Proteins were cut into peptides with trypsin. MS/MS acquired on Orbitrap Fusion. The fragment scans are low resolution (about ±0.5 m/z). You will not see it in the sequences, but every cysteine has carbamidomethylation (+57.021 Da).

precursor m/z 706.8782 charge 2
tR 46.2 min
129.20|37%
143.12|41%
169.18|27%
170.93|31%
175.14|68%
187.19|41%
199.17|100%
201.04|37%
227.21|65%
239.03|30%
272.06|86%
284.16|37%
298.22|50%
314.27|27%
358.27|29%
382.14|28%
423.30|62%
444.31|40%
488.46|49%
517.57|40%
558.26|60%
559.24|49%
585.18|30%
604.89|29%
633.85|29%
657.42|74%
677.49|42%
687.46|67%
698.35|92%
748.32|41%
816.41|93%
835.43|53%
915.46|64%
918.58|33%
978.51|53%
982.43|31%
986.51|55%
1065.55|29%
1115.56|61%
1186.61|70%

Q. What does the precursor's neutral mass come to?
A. 1411.742 Da. Working: subtract the proton mass 1.00728 from the m/z, then multiply by 2.

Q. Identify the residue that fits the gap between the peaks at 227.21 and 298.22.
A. The separation is 71.01, consistent with alanine (A) at residue mass 71.04.

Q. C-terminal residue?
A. Arginine (R).

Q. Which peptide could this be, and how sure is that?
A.
  LLAEAVEQAQAGGR [99%]

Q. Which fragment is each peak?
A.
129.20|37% [?]
143.12|41% [?]
169.18|27% [?]
170.93|31% [?]
175.14|68% [y1]
187.19|41% [?]
199.17|100% [a2]
201.04|37% [?]
227.21|65% [b2]
239.03|30% [?]
272.06|86% [?]
284.16|37% [?]
298.22|50% [b3]
314.27|27% [?]
358.27|29% [?]
382.14|28% [?]
423.30|62% [?]
444.31|40% [?]
488.46|49% [y5]
517.57|40% [?]
558.26|60% [y11^2+]
559.24|49% [?]
585.18|30% [?]
604.89|29% [?]
633.85|29% [?]
657.42|74% [?]
677.49|42% [?]
687.46|67% [y7]
698.35|92% [?]
748.32|41% [?]
816.41|93% [y8]
835.43|53% [?]
915.46|64% [y9]
918.58|33% [?]
978.51|53% [?]
982.43|31% [?]
986.51|55% [y10]
1065.55|29% [?]
1115.56|61% [y11]
1186.61|70% [y12]